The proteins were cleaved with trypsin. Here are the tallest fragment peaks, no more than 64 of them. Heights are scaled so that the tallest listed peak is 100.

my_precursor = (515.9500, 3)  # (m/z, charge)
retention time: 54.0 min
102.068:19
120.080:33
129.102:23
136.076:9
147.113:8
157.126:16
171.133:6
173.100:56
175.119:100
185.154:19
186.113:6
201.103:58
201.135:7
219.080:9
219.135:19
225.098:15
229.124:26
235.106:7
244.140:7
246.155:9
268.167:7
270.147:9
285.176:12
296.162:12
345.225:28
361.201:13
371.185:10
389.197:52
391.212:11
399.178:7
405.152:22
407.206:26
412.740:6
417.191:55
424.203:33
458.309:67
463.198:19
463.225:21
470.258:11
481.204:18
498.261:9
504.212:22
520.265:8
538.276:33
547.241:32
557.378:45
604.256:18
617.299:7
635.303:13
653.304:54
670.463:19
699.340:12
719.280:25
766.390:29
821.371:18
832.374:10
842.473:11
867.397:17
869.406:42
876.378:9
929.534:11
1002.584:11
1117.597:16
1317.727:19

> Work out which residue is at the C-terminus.
Arginine [R].

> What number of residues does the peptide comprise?
It has 15 residues.

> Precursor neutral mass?
By the relation M = (m/z − 1.00728) × 3, M is 1544.828 Da.

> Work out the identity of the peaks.
175.119 (y1+), 246.155 (y2+), 345.225 (y3+), 458.309 (y4+), 557.378 (y5+), 670.463 (y6+), 929.534 (y9+), 219.080 (b2+), 504.212 (b5+), 617.299 (b6+), 876.378 (b9+)

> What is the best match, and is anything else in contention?
* M(+15.99)AADVLGSDLVLVAR [high]

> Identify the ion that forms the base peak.
The peak at m/z 175.119 belongs to y1+, i.e. the last residue (R), charge 1+.

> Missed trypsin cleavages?
Zero.